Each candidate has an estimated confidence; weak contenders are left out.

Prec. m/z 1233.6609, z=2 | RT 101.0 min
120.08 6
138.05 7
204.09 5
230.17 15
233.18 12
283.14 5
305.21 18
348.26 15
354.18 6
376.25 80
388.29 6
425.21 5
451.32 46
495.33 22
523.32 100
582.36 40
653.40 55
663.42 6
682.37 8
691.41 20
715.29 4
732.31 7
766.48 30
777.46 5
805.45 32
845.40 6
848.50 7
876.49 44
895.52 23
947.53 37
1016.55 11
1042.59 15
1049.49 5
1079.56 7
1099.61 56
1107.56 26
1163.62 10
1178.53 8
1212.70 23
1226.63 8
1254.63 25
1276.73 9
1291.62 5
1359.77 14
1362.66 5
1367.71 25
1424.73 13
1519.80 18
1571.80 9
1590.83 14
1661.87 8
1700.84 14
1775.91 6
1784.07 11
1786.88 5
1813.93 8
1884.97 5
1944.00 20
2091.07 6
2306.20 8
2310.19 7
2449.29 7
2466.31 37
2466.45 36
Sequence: [TMTpro]-AFPANAAC[Carbamidomethyl]FLGFEIAMK[TMTpro]
Chance of being right: 99%
Modified residues: a TMTpro tag on the N-terminus, carbamidomethylation on C8 and a TMTpro tag on K17
Share of listed intensity explained: 83%
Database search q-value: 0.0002
From protein: Mitochondrial carnitine/acylcarnitine carrier protein (Slc25a20, A6I375)
Taxon: Rattus norvegicus
Neutral mass: 2465.307 Da
Ions assigned: y1 +K[TMTpro] at 451.32, y2 +M at 582.36, y3 +A at 653.40, y4 +I at 766.48, y5 +E at 895.52, y6 +F at 1042.59, y7 +G at 1099.61, y8 +L at 1212.70, y9 +F at 1359.77, y10 +C[Carbamidomethyl] at 1519.80, y11 +A at 1590.83, y12 +A at 1661.87, y13 +N at 1775.91, y15 +PA at 1944.00, y16 +F at 2091.07, b1 +[TMTpro]-A at 376.25, b2 +F at 523.32, b4 +PA at 691.41, b5 +N at 805.45, b6 +A at 876.49, b7 +A at 947.53, b8 +C[Carbamidomethyl] at 1107.56, b9 +F at 1254.63, b10 +L at 1367.71, b11 +G at 1424.73, b12 +F at 1571.80, b13 +E at 1700.84, b14 +I at 1813.93, b15 +A at 1884.97, a1 at 348.26, a2 at 495.33, a4 at 663.42, a5 at 777.46, a6 at 848.50, a8 at 1079.56, a9 at 1226.63, prec at 2466.31, int. PAN at 283.14, int. PANA at 354.18, int. PANAA at 425.21, Imm-F at 120.08, whole tag at 305.21

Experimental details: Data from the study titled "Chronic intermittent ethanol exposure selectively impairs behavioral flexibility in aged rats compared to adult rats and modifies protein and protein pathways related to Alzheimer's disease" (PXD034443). The sample analysed here came from Rattus norvegicus. The sample: material: hippocampus; time: aged (70 weeks old at start); tmt mix: ethanol gavage and water gavage rats; fraction: 20. Protease for the digest: trypsin. Spectrometer: Q Exactive HF.